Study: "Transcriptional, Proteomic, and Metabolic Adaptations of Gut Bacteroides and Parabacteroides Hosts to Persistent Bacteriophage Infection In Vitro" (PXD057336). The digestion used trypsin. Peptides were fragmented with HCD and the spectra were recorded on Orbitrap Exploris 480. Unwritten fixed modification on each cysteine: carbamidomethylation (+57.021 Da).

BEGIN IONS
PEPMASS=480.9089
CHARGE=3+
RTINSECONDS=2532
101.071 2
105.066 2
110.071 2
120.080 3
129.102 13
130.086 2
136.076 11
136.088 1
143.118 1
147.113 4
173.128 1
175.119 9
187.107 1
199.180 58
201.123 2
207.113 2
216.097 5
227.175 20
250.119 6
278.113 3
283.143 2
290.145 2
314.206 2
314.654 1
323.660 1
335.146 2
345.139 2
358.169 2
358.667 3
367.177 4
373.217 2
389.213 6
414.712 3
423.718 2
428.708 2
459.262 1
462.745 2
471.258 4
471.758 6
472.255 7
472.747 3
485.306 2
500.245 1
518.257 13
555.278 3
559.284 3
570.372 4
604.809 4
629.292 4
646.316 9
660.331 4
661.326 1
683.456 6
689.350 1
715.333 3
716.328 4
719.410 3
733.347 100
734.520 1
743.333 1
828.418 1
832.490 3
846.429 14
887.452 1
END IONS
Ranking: {"YFDKQVTGETPR": 0.90}
Mods: none
Theoretical neutral mass: 1439.7045 Da
Precursor error: +0.3 ppm
Observed mass: 1439.705 Da
Peak identities:
* 136.076 = imm. Y
* 175.119 = y1
* 660.331 = y6
* 559.284 = y5
* 120.080 = imm. F
* 101.071 = imm. Q
* 283.143 = a2
* 373.217 = y3
* 887.452 = y8